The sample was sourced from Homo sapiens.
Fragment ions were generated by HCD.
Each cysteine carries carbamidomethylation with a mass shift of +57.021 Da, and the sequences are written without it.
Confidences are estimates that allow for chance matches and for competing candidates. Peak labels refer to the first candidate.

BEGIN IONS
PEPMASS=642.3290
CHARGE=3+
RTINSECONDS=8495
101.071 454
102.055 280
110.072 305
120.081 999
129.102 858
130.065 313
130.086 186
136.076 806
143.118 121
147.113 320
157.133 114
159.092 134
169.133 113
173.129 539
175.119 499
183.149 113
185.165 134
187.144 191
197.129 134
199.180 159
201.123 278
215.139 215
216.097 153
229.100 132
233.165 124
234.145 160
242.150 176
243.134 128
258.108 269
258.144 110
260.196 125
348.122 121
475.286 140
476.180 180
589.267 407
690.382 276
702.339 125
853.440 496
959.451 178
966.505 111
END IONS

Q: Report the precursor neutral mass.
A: 1923.965 Da, found by subtracting 1.00728 from the m/z and multiplying the difference by 3.

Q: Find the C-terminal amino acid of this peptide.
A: K, that is, lysine.

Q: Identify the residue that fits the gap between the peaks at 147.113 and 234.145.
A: The match is serine (S): gap 87.032, residue mass 87.032.

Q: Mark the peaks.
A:
| m/z | ion |
|---|---|
| 147.113 | y1 |
| 234.145 | y2 |
| 475.286 | y4 |
| 690.382 | y6 |
| 853.440 | y7 |
| 348.122 | b3 |
| 476.180 | b4 |
| 589.267 | b5 |
| 959.451 | b8 |
| 129.102 | y1-18 |
| 130.086 | y1-17 |
| 101.071 | immonium Q |
| 102.055 | immonium E |
| 136.076 | immonium Y |

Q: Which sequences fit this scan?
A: M[+15.9949]AEQIIQEIYSQIQSK
Match probability: 99%

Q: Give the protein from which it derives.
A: Transketolase (TKT, P29401), residues 266 to 281.

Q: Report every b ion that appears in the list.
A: b3, b4, b5 and b8.

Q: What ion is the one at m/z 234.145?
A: Identity of m/z 234.145: y2 - the last 2 residues (SK), charge 1+.

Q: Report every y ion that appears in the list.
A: y1, y2, y4, y6 and y7.